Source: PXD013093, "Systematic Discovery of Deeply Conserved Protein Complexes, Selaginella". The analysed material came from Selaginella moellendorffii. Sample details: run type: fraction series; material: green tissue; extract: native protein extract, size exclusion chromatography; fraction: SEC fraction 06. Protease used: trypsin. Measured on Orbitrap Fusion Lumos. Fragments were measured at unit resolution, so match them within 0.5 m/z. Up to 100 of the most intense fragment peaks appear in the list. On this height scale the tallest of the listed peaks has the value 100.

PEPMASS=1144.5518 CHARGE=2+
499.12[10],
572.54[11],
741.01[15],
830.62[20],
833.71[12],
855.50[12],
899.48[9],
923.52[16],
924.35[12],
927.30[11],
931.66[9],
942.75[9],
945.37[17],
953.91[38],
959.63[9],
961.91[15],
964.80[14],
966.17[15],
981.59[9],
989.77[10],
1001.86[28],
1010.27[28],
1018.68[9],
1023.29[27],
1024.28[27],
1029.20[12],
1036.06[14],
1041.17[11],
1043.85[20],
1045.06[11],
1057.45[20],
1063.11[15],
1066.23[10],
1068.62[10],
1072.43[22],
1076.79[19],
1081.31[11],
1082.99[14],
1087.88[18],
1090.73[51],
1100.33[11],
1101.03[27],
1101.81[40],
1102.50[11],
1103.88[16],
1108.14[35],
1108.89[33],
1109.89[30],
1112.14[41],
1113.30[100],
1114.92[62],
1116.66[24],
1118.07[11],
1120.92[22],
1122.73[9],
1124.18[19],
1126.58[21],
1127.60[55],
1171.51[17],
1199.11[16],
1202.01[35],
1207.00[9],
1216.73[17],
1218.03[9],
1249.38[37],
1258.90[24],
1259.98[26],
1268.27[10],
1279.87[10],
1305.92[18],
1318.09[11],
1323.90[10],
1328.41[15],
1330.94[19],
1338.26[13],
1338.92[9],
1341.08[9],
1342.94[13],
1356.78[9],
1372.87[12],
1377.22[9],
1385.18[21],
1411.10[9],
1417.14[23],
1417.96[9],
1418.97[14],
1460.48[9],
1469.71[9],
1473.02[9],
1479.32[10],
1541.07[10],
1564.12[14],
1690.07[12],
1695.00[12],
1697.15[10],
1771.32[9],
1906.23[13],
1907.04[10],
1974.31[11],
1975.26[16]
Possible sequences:
- LGVNPIMM[Oxidation]SAGELESGNAGEPAK, 65%
- LGVNPIM[Oxidation]MSAGELESGNAGEPAK, 20%
These differ only in where the modification sits.
Neutral mass: 2287.089 Da
Fragment ions under the best match: 572.54 = y6, 830.62 = y9, 942.75 = b9-17 or y10-17, 959.63 = y10 or b9, 1010.27 = y20^2, 1087.88 = b11, 1202.01 = y12, 1216.73 = b12, 1258.90 = y13, 1417.14 = y15, 1417.96 = y15 isotope, 1564.12 = y16, 1695.00 = y17, 1974.31 = b20